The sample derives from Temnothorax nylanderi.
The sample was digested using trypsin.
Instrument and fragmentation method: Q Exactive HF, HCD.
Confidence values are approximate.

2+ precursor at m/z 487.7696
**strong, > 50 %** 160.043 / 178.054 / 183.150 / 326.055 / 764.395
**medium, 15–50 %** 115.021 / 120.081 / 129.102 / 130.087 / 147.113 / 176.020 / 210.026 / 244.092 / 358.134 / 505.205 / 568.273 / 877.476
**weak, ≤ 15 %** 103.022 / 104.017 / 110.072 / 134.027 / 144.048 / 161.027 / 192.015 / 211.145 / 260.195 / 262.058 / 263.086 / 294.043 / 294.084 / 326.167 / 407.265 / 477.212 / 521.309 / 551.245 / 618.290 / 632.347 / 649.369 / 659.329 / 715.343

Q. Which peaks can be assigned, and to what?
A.
m/z 120.081: immonium F
m/z 129.102: y1-H2O
m/z 130.087: y1-NH3
m/z 147.113: y1
m/z 183.150: a2
m/z 211.145: b2
m/z 244.092: int DQ
m/z 260.195: y2
m/z 358.134: int DQN
m/z 407.265: y3
m/z 505.205: int DQNF
m/z 521.309: y4
m/z 551.245: b5-NH3
m/z 568.273: b5
m/z 632.347: y5-NH3
m/z 649.369: y5
m/z 715.343: b6
m/z 764.395: y6
m/z 877.476: y7

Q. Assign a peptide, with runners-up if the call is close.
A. PIDQNFLK
ID confidence: 99%
Competing matches: nothing close